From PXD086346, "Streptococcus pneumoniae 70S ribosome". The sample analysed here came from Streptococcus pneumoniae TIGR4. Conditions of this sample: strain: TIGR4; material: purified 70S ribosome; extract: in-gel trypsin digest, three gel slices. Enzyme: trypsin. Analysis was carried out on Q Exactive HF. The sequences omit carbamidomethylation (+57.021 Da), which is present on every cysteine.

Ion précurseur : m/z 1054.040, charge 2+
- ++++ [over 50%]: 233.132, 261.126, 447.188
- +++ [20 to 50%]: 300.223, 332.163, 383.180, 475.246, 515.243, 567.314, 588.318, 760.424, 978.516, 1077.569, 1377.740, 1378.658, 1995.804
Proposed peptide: M[+15.9949]LADLAVNDAVAFTALADAAK
Confidence: 90%
Mods: oxidation on M1
Theoretical neutral mass: 2106.0667 Da
Intensity explained: 65%
Backbone bonds with an ion: 6 of 20
Residues the ladder does not order: M1-L2, L5-V11, A12-F13, T14-L16, A17-K21
Fragment ions: 475.246 [y_5]; 760.424 [y_8]; 978.516 [y_10]; 261.126 [b_2]; 332.163 [b_3]; 447.188 [b_4]; 567.314 [b_6-CH4SO]; 233.132 [a_2]